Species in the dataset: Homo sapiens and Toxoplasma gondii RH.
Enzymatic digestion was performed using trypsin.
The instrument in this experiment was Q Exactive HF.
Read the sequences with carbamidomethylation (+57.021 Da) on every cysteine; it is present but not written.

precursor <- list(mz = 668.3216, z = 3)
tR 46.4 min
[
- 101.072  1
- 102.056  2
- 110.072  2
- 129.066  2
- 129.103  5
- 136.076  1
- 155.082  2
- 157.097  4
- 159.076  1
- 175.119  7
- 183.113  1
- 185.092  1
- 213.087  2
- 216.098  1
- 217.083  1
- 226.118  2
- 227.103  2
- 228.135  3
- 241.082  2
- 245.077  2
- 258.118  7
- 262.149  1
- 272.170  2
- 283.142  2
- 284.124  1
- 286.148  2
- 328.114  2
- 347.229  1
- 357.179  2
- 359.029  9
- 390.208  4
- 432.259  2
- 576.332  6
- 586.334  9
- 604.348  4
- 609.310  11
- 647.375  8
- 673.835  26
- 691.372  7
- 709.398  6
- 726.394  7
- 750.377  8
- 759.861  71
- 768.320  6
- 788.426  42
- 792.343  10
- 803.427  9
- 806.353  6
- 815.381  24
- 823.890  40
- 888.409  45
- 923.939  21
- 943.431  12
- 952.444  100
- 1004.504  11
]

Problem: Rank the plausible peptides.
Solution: VGAEQGDEGRSEPSTASGLR - 0.99

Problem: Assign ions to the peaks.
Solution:
175.119 → y1
432.259 → y4
604.348 → y6
691.372 → y7
788.426 → y8
1004.504 → y10
609.310 → y12²⁺
673.835 → y13²⁺
759.861 → y15²⁺
823.890 → y16²⁺
888.409 → y17²⁺
923.939 → y18²⁺
952.444 → y19²⁺
157.097 → b2
228.135 → b3
357.179 → b4
586.334 → y6-H2O
815.381 → y16-NH3²⁺
943.431 → y19-H2O²⁺
768.320 → b8-H2O
129.103 → a2
129.066 → int. GA
159.076 → int. AS
185.092 → int. PS
216.098 → int. ASG
217.083 → int. SE
227.103 → int. EP
245.077 → int. DE
101.072 → Q immonium
102.056 → E immonium